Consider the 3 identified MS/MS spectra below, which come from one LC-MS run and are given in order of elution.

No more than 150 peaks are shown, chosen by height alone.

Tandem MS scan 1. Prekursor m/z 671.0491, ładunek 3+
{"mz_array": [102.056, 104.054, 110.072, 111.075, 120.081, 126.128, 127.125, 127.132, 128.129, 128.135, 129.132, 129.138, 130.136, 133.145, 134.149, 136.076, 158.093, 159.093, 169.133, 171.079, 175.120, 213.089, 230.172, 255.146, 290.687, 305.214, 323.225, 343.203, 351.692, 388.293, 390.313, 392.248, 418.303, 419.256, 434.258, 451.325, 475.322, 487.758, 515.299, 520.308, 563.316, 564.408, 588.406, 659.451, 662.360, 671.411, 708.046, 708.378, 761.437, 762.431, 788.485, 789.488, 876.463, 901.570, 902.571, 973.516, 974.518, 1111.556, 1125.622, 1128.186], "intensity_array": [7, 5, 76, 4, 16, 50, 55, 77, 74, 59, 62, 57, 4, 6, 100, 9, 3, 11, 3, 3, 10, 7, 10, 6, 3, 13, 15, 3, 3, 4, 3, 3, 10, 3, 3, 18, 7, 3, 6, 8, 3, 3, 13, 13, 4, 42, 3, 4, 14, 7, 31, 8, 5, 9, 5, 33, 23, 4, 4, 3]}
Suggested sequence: (tmtpro)-IGLAELHPDVFATAPR
Assignment confidence: high, 99%
What each peak is:
  175.12 y1
  343.20 y3
  515.30 y5
  662.36 y6
  761.44 y7
  876.46 y8
  973.52 y9
  418.30 b1
  475.32 b2
  588.41 b3
  659.45 b4
  788.49 b5
  901.57 b6
  158.09 y1-NH3
  255.15 y2-NH3
  390.31 a1
  213.09 int(PD)
  102.06 E immonium
  110.07 H immonium
  120.08 F immonium
  305.21 intact tag
  126.13 tag reporter
  127.13 tag reporter
  127.13 tag reporter
  128.13 tag reporter
  128.14 tag reporter
  129.13 tag reporter
  129.14 tag reporter
  130.14 tag reporter
  133.15 tag reporter
  134.15 tag reporter
  111.08 H immonium M+1
  789.49 b5 M+1
  902.57 b6 M+1
  974.52 y9 M+1

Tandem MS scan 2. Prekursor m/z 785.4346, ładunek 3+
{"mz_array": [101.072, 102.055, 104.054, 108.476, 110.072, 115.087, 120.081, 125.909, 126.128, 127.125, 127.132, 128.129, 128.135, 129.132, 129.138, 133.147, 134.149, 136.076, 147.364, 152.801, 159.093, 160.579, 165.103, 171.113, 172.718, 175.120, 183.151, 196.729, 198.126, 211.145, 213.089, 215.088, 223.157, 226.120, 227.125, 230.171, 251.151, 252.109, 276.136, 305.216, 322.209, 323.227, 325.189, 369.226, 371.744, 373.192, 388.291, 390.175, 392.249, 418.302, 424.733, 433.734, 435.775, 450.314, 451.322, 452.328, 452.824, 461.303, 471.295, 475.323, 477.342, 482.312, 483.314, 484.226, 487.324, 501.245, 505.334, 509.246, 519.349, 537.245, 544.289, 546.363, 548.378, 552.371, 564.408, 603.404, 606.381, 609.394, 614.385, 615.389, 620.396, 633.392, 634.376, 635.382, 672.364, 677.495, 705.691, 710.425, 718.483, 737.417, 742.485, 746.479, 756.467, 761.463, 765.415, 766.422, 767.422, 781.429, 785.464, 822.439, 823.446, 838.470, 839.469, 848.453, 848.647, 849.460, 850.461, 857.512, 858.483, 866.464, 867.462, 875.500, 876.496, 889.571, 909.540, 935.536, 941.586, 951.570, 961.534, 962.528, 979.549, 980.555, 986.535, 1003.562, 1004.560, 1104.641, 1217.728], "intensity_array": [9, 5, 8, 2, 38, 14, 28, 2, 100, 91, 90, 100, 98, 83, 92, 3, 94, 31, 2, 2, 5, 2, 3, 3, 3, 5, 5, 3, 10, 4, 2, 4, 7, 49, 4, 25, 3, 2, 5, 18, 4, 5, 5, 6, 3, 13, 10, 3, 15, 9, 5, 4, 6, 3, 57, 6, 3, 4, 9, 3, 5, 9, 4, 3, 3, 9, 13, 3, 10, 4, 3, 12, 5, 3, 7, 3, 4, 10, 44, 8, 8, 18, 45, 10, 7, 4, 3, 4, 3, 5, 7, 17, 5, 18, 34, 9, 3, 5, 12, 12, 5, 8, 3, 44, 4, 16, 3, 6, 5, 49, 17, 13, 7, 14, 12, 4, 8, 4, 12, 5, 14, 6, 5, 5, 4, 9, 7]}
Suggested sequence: (tmtpro)-SIEMTIPQFQNFYK(tmtpro)
Assignment confidence: high, 99%
What each peak is:
  451.32 y1
  614.39 y2
  761.46 y3
  875.50 y4
  1003.56 y5
  392.25 b1
  505.33 b2
  634.38 b3
  765.42 b4
  866.46 b5
  979.55 b6
  986.54 y5-NH3
  487.32 b2-H2O
  848.45 b5-H2O
  961.53 b6-H2O
  477.34 a2
  606.38 a3
  838.47 a5
  183.15 int(IP-CO)
  198.13 int(PQ-CO)
  211.15 int(IP)
  226.12 int(PQ)
  276.14 int(QF)
  373.19 int(PQF)
  501.25 int(PQFQ)
  537.25 int(FQNF)
  101.07 Q immonium
  102.06 E immonium
  104.05 M immonium
  120.08 F immonium
  136.08 Y immonium
  305.22 intact tag
  126.13 tag reporter
  127.13 tag reporter
  127.13 tag reporter
  128.13 tag reporter
  128.14 tag reporter
  129.13 tag reporter
  129.14 tag reporter
  133.15 tag reporter
  134.15 tag reporter
  227.13 int(PQ) M+1
  452.33 y1 M+1
  615.39 y2 M+1
  635.38 b3 M+1
  766.42 b4 M+1
  767.42 b4 M+2
  839.47 a5 M+1
  849.46 b5-H2O M+1
  850.46 b5-H2O M+2
  867.46 b5 M+1
  876.50 y4 M+1
  980.56 b6 M+1
  1004.56 y5 M+1
Likely interfering peptide: (tmtpro)-GLAPVQAYLHIPDIIK(tmtpro) [z=3] - b2 475.32, b3 546.36, y2 564.41, y3 677.50, b5 742.49, y5 889.57, b8 1104.64, b9 1217.73

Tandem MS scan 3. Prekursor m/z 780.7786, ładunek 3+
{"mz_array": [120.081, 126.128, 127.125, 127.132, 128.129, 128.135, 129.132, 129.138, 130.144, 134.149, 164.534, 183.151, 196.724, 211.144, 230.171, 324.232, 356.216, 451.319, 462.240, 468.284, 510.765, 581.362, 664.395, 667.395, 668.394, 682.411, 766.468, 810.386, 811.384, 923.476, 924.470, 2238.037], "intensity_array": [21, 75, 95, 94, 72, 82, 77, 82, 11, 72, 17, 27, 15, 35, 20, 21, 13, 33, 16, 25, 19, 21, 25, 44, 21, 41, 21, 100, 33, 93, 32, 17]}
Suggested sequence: (tmtpro)-SDTSDIPLLLSQVESK(tmtpro)
Assignment confidence: fairly high, 90%
What each peak is:
  451.32 y1
  667.40 y3
  766.47 y4
  810.39 b5
  923.48 b6
  183.15 int(IP-CO)
  211.14 int(IP)
  324.23 int(IPL)
  126.13 tag reporter
  127.13 tag reporter
  127.13 tag reporter
  128.13 tag reporter
  128.14 tag reporter
  129.13 tag reporter
  129.14 tag reporter
  130.14 tag reporter
  134.15 tag reporter
  668.39 y3 M+1
  811.38 b5 M+1

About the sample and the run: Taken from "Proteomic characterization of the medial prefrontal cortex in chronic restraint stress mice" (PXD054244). Sample source (organism): Mus musculus. Protease for the digest: trypsin. Data were collected on Orbitrap Fusion Lumos.